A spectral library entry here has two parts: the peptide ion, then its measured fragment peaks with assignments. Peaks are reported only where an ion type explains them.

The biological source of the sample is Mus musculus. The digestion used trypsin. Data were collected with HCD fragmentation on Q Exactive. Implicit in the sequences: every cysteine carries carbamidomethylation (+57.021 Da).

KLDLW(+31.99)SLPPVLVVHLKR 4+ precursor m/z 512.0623
1060.689 9.6 [y9+]; 963.645 9.2 [y8+]; 888.481 16.6 [b7+]; 870.469 4.0 [b7-H2O+]; 864.577 27.1 [y7+];
860.490 5.0 [a7+]; 775.397 30.4 [b6+]; 757.386 13.0 [b6-H2O+]; 751.495 18.8 [y6+]; 688.369 7.9 [b5+];
652.426 18.6 [y5+]; 605.399 2.0 [PPVLVV internal]; 579.379 100.0 [y10++]; 570.866 1.7 [y10-NH3++]; 553.354 12.4 [y4+];
534.221 1.8 [DLW(+31.99)S internal]; 530.853 57.8 [y9++]; 506.332 5.5 [PPVLV internal]; 482.327 6.6 [y8++]; 470.297 5.4 [b4+];
447.190 1.6 [DLW(+31.99) internal]; 442.303 1.3 [a4+]; 432.791 14.8 [y7++]; 419.192 1.4 [LW(+31.99)S internal]; 416.298 6.1 [y3+];
409.279 5.5 [PVLV internal]; 407.268 6.2 [LPPV internal]; 388.205 3.5 [b6++]; 386.588 47.8 [y10+++]; 357.212 3.5 [b3+];
354.238 7.2 [y9+++]; 344.685 1.4 [b5++]; 326.715 1.6 [y5++]; 310.212 11.9 [PVL internal]; 306.110 1.5 [W(+31.99)S internal];
303.215 1.5 [y2+]; 294.182 6.1 [PPV internal]; 277.182 3.9 [y4++]; 213.159 4.0 [VL internal]; 201.124 1.4 [SL internal];
197.128 17.9 [PV internal]; 195.113 3.3 [PP internal]; 185.165 3.8 [VL-CO internal]; 175.119 12.4 [y1+]; 173.129 1.7 [SL-CO internal];
169.133 17.9 [PV-CO internal]
ID confidence: 0.90

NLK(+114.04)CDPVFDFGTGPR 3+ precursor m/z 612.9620
1092.550 14.9 [y10+]; 941.441 8.5 [b7+]; 896.425 100.0 [y8+]; 749.358 63.2 [y7+]; 745.327 16.1 [b5+];
634.332 56.8 [y6+]; 615.254 5.1 [K(+114.04)CDP internal]; 518.200 16.9 [K(+114.04)CD internal]; 487.261 42.1 [y5+]; 470.273 15.6 [b3+];
459.224 5.7 [DPVF internal]; 442.277 15.1 [a3+]; 329.193 7.6 [y3+]; 312.166 5.7 [y3-NH3+]; 272.171 5.5 [y2+];
263.101 8.0 [FD internal]; 255.145 16.0 [y2-NH3+]; 235.107 16.8 [FD-CO internal]; 228.133 7.6 [b2+]; 200.139 47.7 [a2+];
197.127 4.5 [PV internal]; 175.119 17.0 [y1+]; 169.133 19.7 [PV-CO internal]; 133.042 4.8 [immonium C(cam)]
ID confidence: 0.99

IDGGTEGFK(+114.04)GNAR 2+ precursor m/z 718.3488
1207.578 28.2 [y11+]; 992.479 50.9 [y8+]; 863.449 100.0 [y7+]; 806.419 22.3 [y6+]; 659.350 26.9 [y5+];
604.297 21.8 [y11++]; 417.219 62.4 [y4+]; 360.198 20.1 [y3+]; 175.119 18.3 [y1+]
ID confidence: 0.99

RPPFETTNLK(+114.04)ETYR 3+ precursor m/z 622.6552
1056.546 19.3 [b9+]; 1037.542 17.6 [y7+]; 1028.558 8.8 [a9+]; 943.461 54.3 [b8+]; 923.493 23.5 [y6+];
829.418 18.8 [b7+]; 810.408 71.6 [y5+]; 728.372 20.7 [b6+]; 627.326 26.5 [b5+]; 616.981 8.3 [precursor-NH3+++];
568.272 100.0 [y4+]; 463.232 7.1 [b8-H2O++]; 462.249 25.3 [y6++]; 439.230 38.6 [y3+]; 406.208 9.2 [b7-H2O++];
338.182 10.5 [y2+]; 254.161 7.0 [b2+]; 175.119 21.6 [y1+]; 136.075 20.1 [immonium Y]
ID confidence: 0.99